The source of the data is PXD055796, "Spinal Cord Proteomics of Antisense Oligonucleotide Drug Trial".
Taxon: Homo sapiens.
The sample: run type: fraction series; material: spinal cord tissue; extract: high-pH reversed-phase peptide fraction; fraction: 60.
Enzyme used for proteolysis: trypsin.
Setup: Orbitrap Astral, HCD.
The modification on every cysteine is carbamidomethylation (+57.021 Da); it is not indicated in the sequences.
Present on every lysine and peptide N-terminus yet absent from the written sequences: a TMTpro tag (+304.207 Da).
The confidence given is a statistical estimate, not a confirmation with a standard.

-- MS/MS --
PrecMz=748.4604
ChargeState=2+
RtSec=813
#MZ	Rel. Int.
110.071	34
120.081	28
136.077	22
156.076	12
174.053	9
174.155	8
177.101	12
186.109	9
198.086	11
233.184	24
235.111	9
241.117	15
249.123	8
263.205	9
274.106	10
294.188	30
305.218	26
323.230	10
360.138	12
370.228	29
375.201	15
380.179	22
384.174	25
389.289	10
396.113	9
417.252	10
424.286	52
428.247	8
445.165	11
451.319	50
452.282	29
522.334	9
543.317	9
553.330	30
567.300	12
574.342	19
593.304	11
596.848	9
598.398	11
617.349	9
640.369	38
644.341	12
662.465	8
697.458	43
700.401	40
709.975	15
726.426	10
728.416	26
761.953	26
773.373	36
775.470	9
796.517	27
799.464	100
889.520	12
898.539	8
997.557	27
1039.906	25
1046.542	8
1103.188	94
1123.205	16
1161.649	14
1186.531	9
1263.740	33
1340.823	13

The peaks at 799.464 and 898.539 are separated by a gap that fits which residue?
The difference is 99.075, which corresponds to valine (V), residue mass 99.068.

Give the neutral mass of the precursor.
The neutral mass is 1494.906 Da, from (m/z − 1.00728) × 2.

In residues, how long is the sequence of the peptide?
The peptide has 7 residues.

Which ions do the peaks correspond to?
mz,ion
451.319,y1
598.398,y2
697.458,y3
796.517,y4
452.282,b1
553.330,b2
700.401,b3
799.464,b4
898.539,b5
424.286,a1
120.081,imm. F

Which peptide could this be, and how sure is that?
1. FTFVVFK (0.99)

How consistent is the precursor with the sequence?
Error in ppm: -2.2 (calculated m/z 748.4621).

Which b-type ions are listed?
b1, b2, b3, b4 and b5.

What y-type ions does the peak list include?
y1, y2, y3 and y4.